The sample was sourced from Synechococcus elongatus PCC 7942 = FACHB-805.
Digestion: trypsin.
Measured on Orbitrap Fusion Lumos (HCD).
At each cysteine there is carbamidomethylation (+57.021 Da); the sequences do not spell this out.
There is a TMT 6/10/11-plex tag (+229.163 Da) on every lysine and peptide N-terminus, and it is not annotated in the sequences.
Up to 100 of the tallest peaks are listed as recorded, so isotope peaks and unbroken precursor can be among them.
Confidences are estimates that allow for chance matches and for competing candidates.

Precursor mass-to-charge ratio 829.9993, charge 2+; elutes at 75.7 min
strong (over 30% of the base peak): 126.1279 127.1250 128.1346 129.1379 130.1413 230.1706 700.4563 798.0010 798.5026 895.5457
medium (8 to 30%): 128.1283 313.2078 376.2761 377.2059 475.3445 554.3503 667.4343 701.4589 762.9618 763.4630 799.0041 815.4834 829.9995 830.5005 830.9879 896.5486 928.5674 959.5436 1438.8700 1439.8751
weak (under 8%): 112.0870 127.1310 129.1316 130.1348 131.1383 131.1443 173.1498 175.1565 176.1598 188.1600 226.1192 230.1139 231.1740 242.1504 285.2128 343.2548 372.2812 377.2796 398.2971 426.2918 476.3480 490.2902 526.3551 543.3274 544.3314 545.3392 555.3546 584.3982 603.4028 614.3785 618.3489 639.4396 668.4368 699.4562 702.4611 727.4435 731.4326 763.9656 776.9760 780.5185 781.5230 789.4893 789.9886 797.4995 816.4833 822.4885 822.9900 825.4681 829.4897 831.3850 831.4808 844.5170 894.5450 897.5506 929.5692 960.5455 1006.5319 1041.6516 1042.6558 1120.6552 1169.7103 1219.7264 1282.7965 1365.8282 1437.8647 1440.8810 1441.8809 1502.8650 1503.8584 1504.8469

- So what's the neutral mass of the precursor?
  By the relation M = (m/z − 1.00728) × 2, M is 1657.984 Da.

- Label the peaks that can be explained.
  reporter ion (126.1279) | reporter ion (127.1250) | reporter ion (127.1310) | reporter ion (128.1283) | reporter ion (128.1346) | reporter ion (129.1316) | reporter ion (129.1379) | reporter ion (130.1348) | reporter ion (130.1413) | reporter ion (131.1383) | reporter ion (131.1443) | intact tag (230.1706) | intact tag iso1 (231.1740) | y(1)+ (376.2761) | b(1)+ (377.2059) | y(1)+ iso1 (377.2796) | b(2)-CH4SO+ (426.2918) | y(2)+ (475.3445) | y(2)+ iso1 (476.3480) | b(2)+ (490.2902) | b(3)-CH4SO+ (554.3503) | b(3)-CH4SO+ iso1 (555.3546) | y(3)+ (603.4028) | b(3)+ (618.3489) | b(4)-CH4SO+ (667.4343) | b(4)-CH4SO+ iso1 (668.4368) | y(4)+ (700.4563) | y(4)+ iso1 (701.4589) | y(4)+ iso2 (702.4611) | b(4)+ (731.4326) | b(5)-CH4SO+ (780.5185) | b(5)-CH4SO+ iso1 (781.5230) | parent-CH4SO++ (798.0010) | parent-CH4SO++ iso1 (798.5026) | parent-CH4SO++ iso2 (799.0041) | y(5)+ (815.4834) | y(5)+ iso1 (816.4833) | parent++ (829.9995) | parent++ iso1 (830.5005) | b(5)+ (844.5170) | b(6)-CH4SO+ (895.5457) | b(6)-CH4SO+ iso1 (896.5486) | b(6)-CH4SO+ iso2 (897.5506) | y(6)+ (928.5674) | y(6)+ iso1 (929.5692) | b(6)+ (959.5436) | b(6)+ iso1 (960.5455) | y(7)+ (1041.6516) | y(7)+ iso1 (1042.6558) | b(8)-CH4SO+ (1120.6552) | y(8)+ (1169.7103) | b(9)-CH4SO+ (1219.7264) | y(9)+ (1282.7965)

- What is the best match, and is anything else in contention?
  M[+15.9949]LQLLDPQVK
Probability correct: 99%